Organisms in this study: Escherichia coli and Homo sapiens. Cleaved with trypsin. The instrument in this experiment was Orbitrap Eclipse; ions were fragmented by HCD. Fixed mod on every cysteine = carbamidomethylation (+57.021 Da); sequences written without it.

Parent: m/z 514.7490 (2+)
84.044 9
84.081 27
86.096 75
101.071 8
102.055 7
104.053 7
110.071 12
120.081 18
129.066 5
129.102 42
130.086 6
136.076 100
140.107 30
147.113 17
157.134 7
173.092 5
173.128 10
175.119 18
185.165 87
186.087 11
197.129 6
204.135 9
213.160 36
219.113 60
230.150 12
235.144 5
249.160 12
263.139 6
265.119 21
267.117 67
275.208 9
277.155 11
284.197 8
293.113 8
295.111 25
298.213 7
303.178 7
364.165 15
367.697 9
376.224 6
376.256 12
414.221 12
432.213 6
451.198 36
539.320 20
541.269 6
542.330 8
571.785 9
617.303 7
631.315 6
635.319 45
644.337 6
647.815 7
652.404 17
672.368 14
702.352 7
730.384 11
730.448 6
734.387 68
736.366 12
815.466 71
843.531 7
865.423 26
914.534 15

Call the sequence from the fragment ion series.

Precursor (2+) at m/z 514.7490: neutral mass 1027.483 Da.

Beginning at water plus a proton (19.018), read the y ions from the C-terminus:
y1 147.113: +128.095 = K
y2 204.135: +57.022 = G
y3 364.165: +160.030 = C(+57.02)
y4 451.198: +87.033 = S
y? 635.319: +184.121 = possibly A + L/I
y? 734.387: +99.068 = V
y? 865.423: +131.036 = M
From the last y ion to the whole peptide (MH+): 163.07 = Y

Reading, N- to C-terminus: YMV(184.121 Da)SCGK (unresolved stretches are given as masses).

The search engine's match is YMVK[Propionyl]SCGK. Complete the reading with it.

184.121 Da is K[Propionyl], whose residues add up to 184.121.
Total: 1027.483 Da calculated, 1027.483 Da from the precursor.

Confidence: 0.90
Fragment annotation: imm. K-NH3 at 84.081; imm. M at 104.053; y1-H2O at 129.102; y1-NH3 at 130.086; imm. Y at 136.076; y1 at 147.113; y2 at 204.135; a2 at 267.117; b2 at 295.111; y3 at 364.165; y6 2+ at 367.697; y4 at 451.198; y5-H2O at 617.303; y5 at 635.319; y6 at 734.387; y7 at 865.423